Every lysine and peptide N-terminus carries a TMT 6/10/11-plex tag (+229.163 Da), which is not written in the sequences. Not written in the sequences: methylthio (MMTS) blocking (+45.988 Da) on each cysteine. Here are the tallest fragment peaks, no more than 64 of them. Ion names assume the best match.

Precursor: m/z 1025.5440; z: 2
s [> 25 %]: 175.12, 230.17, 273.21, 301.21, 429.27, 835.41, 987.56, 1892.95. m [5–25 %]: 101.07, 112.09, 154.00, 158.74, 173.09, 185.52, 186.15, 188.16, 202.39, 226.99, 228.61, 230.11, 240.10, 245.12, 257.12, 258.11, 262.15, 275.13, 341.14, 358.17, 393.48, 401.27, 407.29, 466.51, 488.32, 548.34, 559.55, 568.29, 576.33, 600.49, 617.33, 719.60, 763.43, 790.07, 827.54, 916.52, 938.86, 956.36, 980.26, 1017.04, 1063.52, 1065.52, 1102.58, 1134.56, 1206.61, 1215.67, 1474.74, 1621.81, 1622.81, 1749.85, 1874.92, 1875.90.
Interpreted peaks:
- 175.12: y1 +R
- 262.15: y2 +S
- 488.32: y4 +LL
- 916.52: y8
- 987.56: y9 +A
- 1102.58: y10 +D
- 1215.67: y11 +L
- 1474.74: y14 +GSD
- 1621.81: y15 +F
- 301.21: b1 +A
- 429.27: b2 +Q
- 576.33: b3 +F
- 835.41: b6 +GSD
- 1063.52: b8 +LD
- 1134.56: b9 +A
- 245.12: y2-NH3
- 273.21: a1
- 401.27: a2
- 548.34: a3
- 173.09: int AT
- 230.11: int TQ
- 257.12: int QQ
- 258.11: int DAA
- 358.17: int TQQ
- 101.07: imm Q
- 112.09: imm R-NH3
- 230.17: intact tag
- 1622.81: y15 isotope
Possible peptides:
1. AQFGSDLDAATQQLLSR 0.99
Modified residues: only the fixed ones | Elemental formula: C85[13C]4H145N24[15N]O30 | Monoisotopic mass: 2049.0694 Da | Precursor error: +2.0 ppm | Intensity explained: 73% | Cleavages seen: 10 of 16 | Protein: ATP synthase subunit alpha (ATP5F1A, G1SKT4) | Protein positions: 447-463 | Species: Oryctolagus cuniculus

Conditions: organism=Oryctolagus cuniculus. Recorded for this sample: strain: New Zealand White; material: left ventricular myocardium; tmt channels: daunorubicin-treated and saline control, 3 animals each. Protease: trypsin. Spectra were acquired by HCD fragmentation; the instrument was Q Exactive.